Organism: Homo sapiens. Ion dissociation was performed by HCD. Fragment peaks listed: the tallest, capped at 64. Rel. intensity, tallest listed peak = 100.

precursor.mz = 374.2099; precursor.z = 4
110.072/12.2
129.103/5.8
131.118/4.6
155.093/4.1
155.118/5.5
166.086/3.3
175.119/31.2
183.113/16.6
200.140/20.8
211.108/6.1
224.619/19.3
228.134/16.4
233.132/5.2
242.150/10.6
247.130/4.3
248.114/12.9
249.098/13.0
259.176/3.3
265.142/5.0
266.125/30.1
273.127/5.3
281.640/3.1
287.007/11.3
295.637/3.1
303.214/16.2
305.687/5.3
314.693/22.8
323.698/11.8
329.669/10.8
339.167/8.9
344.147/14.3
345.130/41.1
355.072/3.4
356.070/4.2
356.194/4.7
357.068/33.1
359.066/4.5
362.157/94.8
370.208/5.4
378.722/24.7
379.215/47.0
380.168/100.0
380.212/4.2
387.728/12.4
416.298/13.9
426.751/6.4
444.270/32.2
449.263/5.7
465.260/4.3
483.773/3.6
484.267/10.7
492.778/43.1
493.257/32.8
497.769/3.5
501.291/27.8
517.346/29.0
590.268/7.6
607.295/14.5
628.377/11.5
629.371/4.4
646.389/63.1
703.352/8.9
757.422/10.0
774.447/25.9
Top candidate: HQNLNLQETLKR (confidence 0.99)
PTMs: none
Molecular formula: C63H108N22O20
Calculated monoisotopic mass: 1492.8110 Da
Error: -0.4 ppm
Bond coverage: 10 of 11
Neutral mass: 1492.810 Da
Residues the ladder does not order: H1-Q2
Peak labels:
110.072/12.2 "immonium H"
129.103/5.8 "?"
131.118/4.6 "?"
155.093/4.1 "?"
155.118/5.5 "?"
166.086/3.3 "?"
175.119/31.2 "y1"
183.113/16.6 "?"
200.140/20.8 "y3-NH3(2+)"
211.108/6.1 "?"
224.619/19.3 "?"
228.134/16.4 "int. NL"
233.132/5.2 "?"
242.150/10.6 "int. LQ"
247.130/4.3 "b4(2+)"
248.114/12.9 "b2-H2O"
249.098/13.0 "b2-NH3"
259.176/3.3 "y4(2+)"
265.142/5.0 "?"
266.125/30.1 "b2"
273.127/5.3 "?"
281.640/3.1 "?"
287.007/11.3 "?"
295.637/3.1 "b5-NH3(2+)"
303.214/16.2 "y2"
305.687/5.3 "?"
314.693/22.8 "y5-H2O(2+)"
323.698/11.8 "y5(2+)"
329.669/10.8 "?"
339.167/8.9 "?"
344.147/14.3 "?"
345.130/41.1 "?"
355.072/3.4 "?"
356.070/4.2 "?"
356.194/4.7 "int. QNL"
357.068/33.1 "?"
359.066/4.5 "?"
362.157/94.8 "b3-H2O"
370.208/5.4 "?"
378.722/24.7 "y6-H2O(2+)"
379.215/47.0 "y6-NH3(2+)"
380.168/100.0 "b3"
380.212/4.2 "?"
387.728/12.4 "y6(2+)"
416.298/13.9 "y3"
426.751/6.4 "?"
444.270/32.2 "y7(2+)"
449.263/5.7 "?"
465.260/4.3 "a4"
483.773/3.6 "?"
484.267/10.7 "?"
492.778/43.1 "y8-NH3(2+)"
493.257/32.8 "b4"
497.769/3.5 "?"
501.291/27.8 "y8(2+)"
517.346/29.0 "y4"
590.268/7.6 "b5-NH3"
607.295/14.5 "b5"
628.377/11.5 "y5-H2O"
629.371/4.4 "?"
646.389/63.1 "y5"
703.352/8.9 "b6-NH3"
757.422/10.0 "y6-NH3"
774.447/25.9 "y6"